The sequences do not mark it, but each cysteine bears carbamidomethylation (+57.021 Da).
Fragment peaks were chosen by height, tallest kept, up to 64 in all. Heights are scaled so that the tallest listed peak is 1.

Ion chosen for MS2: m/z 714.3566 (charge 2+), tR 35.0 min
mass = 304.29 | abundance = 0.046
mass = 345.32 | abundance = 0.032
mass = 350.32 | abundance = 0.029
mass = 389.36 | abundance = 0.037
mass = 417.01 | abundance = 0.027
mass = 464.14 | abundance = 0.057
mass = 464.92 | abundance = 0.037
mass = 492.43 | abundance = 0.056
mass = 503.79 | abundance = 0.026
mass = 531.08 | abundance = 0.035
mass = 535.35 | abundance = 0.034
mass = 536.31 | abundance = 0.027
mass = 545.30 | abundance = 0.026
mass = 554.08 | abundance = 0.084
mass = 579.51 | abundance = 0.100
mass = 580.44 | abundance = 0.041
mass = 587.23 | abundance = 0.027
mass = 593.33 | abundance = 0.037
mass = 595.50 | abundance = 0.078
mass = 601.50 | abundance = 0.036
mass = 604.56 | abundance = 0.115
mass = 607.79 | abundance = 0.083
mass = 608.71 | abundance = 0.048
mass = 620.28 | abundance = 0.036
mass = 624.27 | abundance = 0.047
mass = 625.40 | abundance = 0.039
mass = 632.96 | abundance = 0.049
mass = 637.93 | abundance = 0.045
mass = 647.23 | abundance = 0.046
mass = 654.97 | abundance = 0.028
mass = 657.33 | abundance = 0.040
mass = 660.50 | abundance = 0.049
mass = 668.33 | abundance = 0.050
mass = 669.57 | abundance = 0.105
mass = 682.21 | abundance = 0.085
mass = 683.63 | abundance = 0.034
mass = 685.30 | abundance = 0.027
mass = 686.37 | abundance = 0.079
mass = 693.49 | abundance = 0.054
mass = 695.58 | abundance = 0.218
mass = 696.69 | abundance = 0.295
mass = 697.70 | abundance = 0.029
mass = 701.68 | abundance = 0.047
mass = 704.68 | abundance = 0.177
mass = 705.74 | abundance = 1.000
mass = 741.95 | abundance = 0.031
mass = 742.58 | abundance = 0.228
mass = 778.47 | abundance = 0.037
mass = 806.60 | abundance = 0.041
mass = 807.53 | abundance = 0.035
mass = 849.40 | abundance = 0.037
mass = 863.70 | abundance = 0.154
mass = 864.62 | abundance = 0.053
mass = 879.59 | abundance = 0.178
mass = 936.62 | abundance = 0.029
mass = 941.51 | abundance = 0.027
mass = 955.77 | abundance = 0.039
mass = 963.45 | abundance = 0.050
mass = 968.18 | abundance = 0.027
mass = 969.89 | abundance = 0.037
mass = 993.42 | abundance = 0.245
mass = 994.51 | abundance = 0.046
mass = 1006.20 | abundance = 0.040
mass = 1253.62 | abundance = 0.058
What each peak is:
mz,ion
345.32,y3
492.43,y4
579.51,y5
742.58,y6
879.59,y7
993.42,y8
554.08,y9^2
604.56,y10^2
686.37,b6
849.40,b7
936.62,b8
1253.62,b11
304.29,b3-H2O
669.57,b6-NH3
705.74,prec-H2O^2
580.44,y5 iso1
994.51,y8 iso1
Possible peptides:
- YGTINHYSFGIR	99%
Precursor mass error: -0.5 ppm
Share of listed intensity explained: 49%
Backbone bonds with an ion: 9 of 11
Precursor neutral mass: 1426.699 Da

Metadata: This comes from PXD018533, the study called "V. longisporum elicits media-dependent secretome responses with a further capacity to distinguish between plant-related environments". The sample under study is from Verticillium longisporum. Conditions of this sample: strain: Vl43; material: culture supernatant (exoproteome); medium: simulated xylem medium; time: 4 days in test medium after 4 days pre-culture. Enzyme used for proteolysis: trypsin. Data were collected with CID fragmentation on LTQ Orbitrap Velos. Expect fragment mass errors of up to 0.5 m/z.